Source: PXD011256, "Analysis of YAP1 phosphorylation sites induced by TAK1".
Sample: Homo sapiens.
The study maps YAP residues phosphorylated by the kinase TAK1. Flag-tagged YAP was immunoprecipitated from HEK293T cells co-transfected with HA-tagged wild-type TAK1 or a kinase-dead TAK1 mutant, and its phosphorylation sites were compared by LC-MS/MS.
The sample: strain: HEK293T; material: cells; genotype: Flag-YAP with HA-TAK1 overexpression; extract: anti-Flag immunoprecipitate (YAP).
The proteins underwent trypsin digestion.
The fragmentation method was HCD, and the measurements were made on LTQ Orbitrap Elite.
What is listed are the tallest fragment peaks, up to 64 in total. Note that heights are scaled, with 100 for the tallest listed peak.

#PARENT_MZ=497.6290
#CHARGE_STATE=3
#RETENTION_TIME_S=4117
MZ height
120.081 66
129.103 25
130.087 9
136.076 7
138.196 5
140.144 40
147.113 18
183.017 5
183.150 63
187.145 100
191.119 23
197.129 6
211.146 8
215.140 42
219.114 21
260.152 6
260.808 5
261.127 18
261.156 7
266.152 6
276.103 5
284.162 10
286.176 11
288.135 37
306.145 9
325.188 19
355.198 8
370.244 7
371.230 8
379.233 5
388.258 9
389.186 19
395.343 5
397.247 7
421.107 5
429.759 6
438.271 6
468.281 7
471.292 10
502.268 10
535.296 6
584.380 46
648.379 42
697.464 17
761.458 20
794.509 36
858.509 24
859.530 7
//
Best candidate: TLAFSIPILM[Oxidation]QLK (very high, 99%)
PTMs: oxidation on M10
Error: +4.9 ppm
Explained intensity: 78%
Bond coverage: 8 of 12
Species: Homo sapiens
Fragment ions:
- F immonium, 120.081
- y1-H2O, 129.103
- y1-NH3, 130.087
- y1, 147.113
- int IP-CO, 183.150
- a2, 187.145
- int AF-CO, 191.119
- b2-H2O, 197.129
- int IP, 211.146
- b2, 215.140
- int AF, 219.114
- int LM[Oxidation], 261.127
- int M[Oxidation]Q, 276.103
- b3, 286.176
- int AFS-H2O, 288.135
- int AFS, 306.145
- y3-H2O, 370.244
- y3-NH3, 371.230
- y3, 388.258
- int LM[Oxidation]Q, 389.186
- y7^2, 429.759
- y4-CH4SO, 471.292
- b5-H2O, 502.268
- y4, 535.296
- y5-CH4SO, 584.380
- y5, 648.379
- y6-CH4SO, 697.464
- y6, 761.458
- y7, 858.509